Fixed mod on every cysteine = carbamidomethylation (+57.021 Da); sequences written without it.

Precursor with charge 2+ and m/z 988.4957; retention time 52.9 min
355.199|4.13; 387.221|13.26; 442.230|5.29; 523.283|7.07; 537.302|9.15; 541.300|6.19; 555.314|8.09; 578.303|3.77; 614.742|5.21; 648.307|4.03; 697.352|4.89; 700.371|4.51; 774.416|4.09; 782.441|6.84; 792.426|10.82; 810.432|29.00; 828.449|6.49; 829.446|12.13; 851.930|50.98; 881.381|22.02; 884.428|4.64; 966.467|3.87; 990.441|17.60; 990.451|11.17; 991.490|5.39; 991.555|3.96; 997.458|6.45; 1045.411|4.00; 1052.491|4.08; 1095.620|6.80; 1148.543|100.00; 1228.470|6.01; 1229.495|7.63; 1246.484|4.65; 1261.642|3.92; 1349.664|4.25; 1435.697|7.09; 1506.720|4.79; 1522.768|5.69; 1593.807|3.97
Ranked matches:
#1 SSVPVASSLPGIGMDSMAAAK (90%)
Chemical formula: C83H142N22O29S2
Calculated mass: 1974.9754 Da
Precursor mass error: +0.7 ppm
Explained intensity: 62%
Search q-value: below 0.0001
Fragment annotation: 1148.543 y12, 851.930 y18++, 810.432 b9-H2O, 881.381 y9, 555.314 internal PVASSL, 1435.697 y15, 523.283 b6-H2O, 1095.620 b12, 828.449 b9, 541.300 b6, 442.230 internal PVASS, 697.352 b8-H2O, 1506.720 y16, 355.199 internal PVAS, 1261.642 y13, 578.303 y6

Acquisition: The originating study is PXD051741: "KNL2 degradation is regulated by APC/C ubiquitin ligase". The analysed material came from Arabidopsis thaliana. Recorded for this sample: extract: IgG bead affinity purification, in-gel tryptic digest. Proteolysis: trypsin. Instrument used: maXis.